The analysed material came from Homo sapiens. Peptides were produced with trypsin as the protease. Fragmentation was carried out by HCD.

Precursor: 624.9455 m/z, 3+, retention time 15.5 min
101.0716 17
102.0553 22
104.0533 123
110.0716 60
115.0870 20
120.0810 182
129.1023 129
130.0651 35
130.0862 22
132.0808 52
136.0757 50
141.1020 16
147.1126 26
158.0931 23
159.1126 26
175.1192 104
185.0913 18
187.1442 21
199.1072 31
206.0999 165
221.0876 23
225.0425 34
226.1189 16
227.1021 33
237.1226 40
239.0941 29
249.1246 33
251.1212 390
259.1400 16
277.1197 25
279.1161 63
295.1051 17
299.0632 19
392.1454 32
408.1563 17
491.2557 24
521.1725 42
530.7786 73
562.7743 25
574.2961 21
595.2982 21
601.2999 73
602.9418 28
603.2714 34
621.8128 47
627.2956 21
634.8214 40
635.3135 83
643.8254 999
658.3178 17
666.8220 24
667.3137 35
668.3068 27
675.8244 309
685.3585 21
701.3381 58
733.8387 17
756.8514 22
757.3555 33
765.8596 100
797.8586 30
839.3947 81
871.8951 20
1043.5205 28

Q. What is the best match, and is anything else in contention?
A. MFEDPETTRQM[+15.9949]QSTR - confident, 99%

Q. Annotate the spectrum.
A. {"y11-64(2+)": 643.8254, "a2": 251.1212, "y11(2+)": 675.8244, "immonium F": 120.0810, "immonium M": 104.0533, "y1": 175.1192, "y13-64(2+)": 765.8596, "y9-64(2+)": 530.7786, "b2": 279.1161, "y4-18(2+)": 237.1226, "y11-17(2+)": 667.3137, "internal FED": 392.1454, "y13(2+)": 797.8586, "y9(2+)": 562.7743, "y11-18(2+)": 666.8220, "y4": 491.2557, "y1-17": 158.0931, "immonium E": 102.0553, "y10-64(2+)": 595.2982, "y10(2+)": 627.2956, "y5-64": 574.2961, "b3": 408.1563, "immonium Q": 101.0716, "y2-17": 259.1400}

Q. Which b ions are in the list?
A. b2 and b3.